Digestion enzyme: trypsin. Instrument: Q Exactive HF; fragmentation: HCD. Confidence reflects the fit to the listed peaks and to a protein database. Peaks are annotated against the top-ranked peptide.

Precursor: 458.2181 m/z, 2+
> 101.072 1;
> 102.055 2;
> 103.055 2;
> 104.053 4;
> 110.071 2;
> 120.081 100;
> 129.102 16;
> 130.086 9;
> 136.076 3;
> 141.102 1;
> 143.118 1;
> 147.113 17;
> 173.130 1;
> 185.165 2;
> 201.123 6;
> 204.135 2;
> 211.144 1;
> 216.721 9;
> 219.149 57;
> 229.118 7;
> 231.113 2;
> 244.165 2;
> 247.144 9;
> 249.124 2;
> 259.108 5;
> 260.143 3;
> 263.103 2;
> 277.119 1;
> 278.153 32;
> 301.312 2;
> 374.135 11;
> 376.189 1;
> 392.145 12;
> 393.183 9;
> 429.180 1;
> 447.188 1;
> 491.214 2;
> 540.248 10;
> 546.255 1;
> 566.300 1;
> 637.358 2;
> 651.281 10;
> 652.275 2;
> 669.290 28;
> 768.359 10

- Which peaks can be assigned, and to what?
  imm F 120.081, a2 219.149, y2 278.153, y5 669.290, y1 147.113, y1-H2O 129.102, int(EFD) 392.145, int(EFD-H2O) 374.135, y6 768.359, y4 540.248, y5-H2O 651.281, y1-NH3 130.086, b2 247.144, y3 393.183, int(VE) 229.118, int(VE-CO) 201.123, int(EF-H2O) 259.108, imm M 104.053, y2-H2O 260.143, int(EF-CO) 249.124, int(VEFD) 491.214, imm E 102.055, int(FD) 263.103, b3 376.189, int(EF) 277.119

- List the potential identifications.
  * FVEFDMK, 99%

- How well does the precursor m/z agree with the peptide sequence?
  The computed m/z is 458.2177; the error is therefore +0.9 ppm.

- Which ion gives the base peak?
  For m/z 120.081, the assignment is imm F: the immonium ion of phenylalanine.

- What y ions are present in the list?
  y1, y2, y3, y4, y5 and y6.

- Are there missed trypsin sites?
  Missed cleavages: none.